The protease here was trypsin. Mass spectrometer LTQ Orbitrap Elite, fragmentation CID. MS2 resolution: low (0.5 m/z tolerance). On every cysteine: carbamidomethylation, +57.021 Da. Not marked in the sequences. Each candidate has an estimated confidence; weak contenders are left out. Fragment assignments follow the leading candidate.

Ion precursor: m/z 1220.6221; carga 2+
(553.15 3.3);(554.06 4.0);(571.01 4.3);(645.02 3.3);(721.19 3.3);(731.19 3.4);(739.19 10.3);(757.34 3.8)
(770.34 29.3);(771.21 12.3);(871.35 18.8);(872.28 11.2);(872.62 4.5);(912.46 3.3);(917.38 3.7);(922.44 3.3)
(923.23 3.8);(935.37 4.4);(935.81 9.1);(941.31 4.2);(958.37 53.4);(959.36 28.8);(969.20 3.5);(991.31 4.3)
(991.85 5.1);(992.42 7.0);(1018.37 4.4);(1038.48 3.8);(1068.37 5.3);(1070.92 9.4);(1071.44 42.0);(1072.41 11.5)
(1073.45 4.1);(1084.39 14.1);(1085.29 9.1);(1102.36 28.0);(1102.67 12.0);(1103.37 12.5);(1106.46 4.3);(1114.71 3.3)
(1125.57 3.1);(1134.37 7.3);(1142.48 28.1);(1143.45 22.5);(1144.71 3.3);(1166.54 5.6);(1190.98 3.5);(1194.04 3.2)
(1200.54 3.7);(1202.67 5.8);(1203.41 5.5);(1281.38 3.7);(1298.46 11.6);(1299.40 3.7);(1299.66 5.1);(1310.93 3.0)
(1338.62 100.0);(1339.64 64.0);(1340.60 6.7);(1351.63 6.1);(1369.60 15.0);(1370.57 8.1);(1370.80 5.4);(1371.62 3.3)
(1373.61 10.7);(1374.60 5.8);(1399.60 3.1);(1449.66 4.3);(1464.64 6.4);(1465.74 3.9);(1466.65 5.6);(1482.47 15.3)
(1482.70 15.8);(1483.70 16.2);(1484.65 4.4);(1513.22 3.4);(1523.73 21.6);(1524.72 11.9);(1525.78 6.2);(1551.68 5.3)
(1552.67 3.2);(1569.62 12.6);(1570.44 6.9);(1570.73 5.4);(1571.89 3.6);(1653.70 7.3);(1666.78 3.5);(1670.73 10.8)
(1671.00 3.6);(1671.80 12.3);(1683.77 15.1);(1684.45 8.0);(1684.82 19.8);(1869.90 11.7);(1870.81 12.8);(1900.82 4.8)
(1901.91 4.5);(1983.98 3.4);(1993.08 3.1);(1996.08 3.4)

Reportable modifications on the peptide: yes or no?
Negative.

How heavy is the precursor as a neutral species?
In daltons, 2439.230, from (m/z − 1.00728) × 2.

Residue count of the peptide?
23 residues long.

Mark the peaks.
- 553.15: b6-H2O
- 739.19: b7-H2O
- 757.34: b7
- 770.34: y7
- 771.21: y7 13C
- 871.35: y8
- 872.28: y8 13C
- 917.38: b8
- 935.37: y17(2+)
- 941.31: y9-NH3
- 958.37: y9
- 959.36: y9 13C
- 991.85: y18(2+)
- 1071.44: y10
- 1072.41: y10 13C
- 1084.39: b10-H2O
- 1102.36: b10
- 1142.48: y11
- 1143.45: y11 13C
- 1298.46: b12
- 1299.40: b12 13C
- 1338.62: y13
- 1339.64: y13 13C
- 1351.63: b13-H2O
- 1369.60: b13
- 1370.57: b13 13C
- 1449.66: y14-NH3
- 1464.64: b14-H2O
- 1466.65: y14
- 1482.70: b14
- 1483.70: b14 13C
- 1523.73: y15
- 1524.72: y15 13C
- 1551.68: b15-H2O
- 1569.62: b15
- 1570.44: b15 13C
- 1653.70: b16-NH3
- 1666.78: y16-NH3
- 1670.73: b16
- 1683.77: y16
- 1869.90: y17
- 1870.81: y17 13C

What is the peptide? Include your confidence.
TAGEVLWCGQPVALSTPNEAIAR
P(correct): 0.99

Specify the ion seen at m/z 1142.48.
For m/z 1142.48, the assignment is y11: the last 11 residues (ALSTPNEAIAR), charge 1+.

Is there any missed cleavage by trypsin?
Zero missed sites.

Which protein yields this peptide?
ABC transporter ATP-binding protein (A4U53_11575, A0A179C089, Rhizobium leguminosarum), residues 82 to 104; number of other genes with the same peptide: 2.

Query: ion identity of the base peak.
The peak at m/z 1338.62 belongs to y13, i.e. the last 13 residues (PVALSTPNEAIAR), charge 1+.